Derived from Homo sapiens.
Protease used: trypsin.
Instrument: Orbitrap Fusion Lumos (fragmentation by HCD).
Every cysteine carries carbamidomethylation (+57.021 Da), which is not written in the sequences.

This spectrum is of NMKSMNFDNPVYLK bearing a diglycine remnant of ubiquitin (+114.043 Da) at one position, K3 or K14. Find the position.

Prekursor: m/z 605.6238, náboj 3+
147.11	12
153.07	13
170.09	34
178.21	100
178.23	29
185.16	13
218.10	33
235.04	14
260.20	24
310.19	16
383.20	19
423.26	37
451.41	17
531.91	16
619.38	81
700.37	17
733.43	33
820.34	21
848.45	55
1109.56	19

Position of the modification: K3. Written out: NMK(gg)SMNFDNPVYLK. Placement on K3 fits y3 at 423.26, y5 at 619.38 and y7 at 848.45; placement on K14 does not.

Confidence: 0.99
Ion assignments:
- 619.38: y5
- 848.45: y7
- 423.26: y3
- 733.43: y6
- 218.10: a2
- 260.20: y2
- 820.34: b6
- 1109.56: y9
- 310.19: y5²⁺
- 147.11: y1